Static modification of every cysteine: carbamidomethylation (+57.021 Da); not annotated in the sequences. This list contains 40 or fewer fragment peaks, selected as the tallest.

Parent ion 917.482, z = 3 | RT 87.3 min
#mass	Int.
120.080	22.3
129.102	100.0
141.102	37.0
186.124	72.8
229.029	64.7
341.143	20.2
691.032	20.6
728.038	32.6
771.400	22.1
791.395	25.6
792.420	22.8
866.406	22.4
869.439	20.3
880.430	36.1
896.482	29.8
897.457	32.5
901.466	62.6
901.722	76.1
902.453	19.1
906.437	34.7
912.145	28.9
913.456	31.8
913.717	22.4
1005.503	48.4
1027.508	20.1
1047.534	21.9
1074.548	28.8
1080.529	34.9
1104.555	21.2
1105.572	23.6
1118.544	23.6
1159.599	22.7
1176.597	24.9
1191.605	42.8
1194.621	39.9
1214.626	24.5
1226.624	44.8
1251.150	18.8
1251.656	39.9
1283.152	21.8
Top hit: GKLTGM[Oxidation]AFRVPTANVSVVDLTCRLE, 0.90
Chemical formula: C118H200N34O37S2 | Theoretical neutral mass: 2749.4255 Da | Matched intensity: 30% | Backbone bonds with an ion: 7 of 24 | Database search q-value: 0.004 | Organism: Homo sapiens | Precursor neutral mass: 2749.424 Da | Termini: one end was not made by the enzyme | Stretches of unproven order: G1-K2, T4-V15, L20-E25
Ion assignments:
120.080: immonium F
141.102: b3-H2O 2+
186.124: b2
791.395: y6
906.437: y7
1005.503: y8
1104.555: y9
1191.605: y10
1194.621: y22-CH4SO 2+
1226.624: y22 2+
1283.152: y23 2+

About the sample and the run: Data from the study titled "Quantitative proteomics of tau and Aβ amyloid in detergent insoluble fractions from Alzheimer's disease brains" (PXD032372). Sample from Homo sapiens. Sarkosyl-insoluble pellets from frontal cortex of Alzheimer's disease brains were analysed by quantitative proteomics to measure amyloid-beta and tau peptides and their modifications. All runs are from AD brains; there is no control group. Recorded for this sample: material: frontal cortex; clinical group: Alzheimer's disease. Cleaved with Lys-N. Precursors were fragmented using HCD; instrument: Orbitrap Eclipse.